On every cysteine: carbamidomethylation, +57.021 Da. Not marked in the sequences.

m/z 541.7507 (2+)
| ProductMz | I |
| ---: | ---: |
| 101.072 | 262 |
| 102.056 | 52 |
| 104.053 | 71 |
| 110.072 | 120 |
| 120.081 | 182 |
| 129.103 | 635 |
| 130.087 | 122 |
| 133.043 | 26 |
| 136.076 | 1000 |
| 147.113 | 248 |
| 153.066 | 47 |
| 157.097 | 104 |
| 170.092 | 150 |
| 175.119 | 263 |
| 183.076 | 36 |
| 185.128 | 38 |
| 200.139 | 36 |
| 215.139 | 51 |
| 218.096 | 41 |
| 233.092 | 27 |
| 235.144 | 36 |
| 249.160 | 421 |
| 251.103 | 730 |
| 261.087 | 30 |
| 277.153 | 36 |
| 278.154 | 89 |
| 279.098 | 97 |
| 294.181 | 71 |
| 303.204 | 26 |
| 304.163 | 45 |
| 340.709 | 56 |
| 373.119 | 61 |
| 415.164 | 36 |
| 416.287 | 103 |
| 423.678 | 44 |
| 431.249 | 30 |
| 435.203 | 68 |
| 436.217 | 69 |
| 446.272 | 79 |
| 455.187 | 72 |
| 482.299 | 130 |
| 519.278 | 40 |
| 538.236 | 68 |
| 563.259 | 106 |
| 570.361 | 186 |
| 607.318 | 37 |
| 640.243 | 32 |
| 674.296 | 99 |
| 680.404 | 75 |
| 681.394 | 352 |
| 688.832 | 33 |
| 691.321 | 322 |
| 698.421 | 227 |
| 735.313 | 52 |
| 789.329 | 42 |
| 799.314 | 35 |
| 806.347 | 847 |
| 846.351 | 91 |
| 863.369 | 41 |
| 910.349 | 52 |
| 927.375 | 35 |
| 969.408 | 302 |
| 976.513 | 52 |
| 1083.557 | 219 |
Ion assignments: 136.08 -> imm(Y), 806.35 -> y6, 249.16 -> a2, 691.32 -> y5, 969.41 -> y7, 175.12 -> y1, 101.07 -> imm(Q), 563.26 -> y4, 674.30 -> y5-17, 104.05 -> imm(M), 435.20 -> y3, 102.06 -> imm(E), 304.16 -> y2, 277.15 -> b2
Hits:
  LYDQQMER	99%
Molecular formula: C45H71N13O16S; Theoretical neutral mass: 1081.4862 Da; Backbone bonds with an ion: 7 of 7; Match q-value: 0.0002; From protein: Uncharacterized protein (Tb03.48K5.780, Q582N6); Observed mass: 1081.487 Da

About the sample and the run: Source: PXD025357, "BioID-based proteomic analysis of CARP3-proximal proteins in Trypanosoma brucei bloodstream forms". The sample was taken from Trypanosoma brucei. Experimental condition: material: cells; time: bloodstream form. Digested with trypsin. Acquisition was done on Q Exactive. Where isotope peaks gave a fragment's charge, it was converted to its singly charged m/z.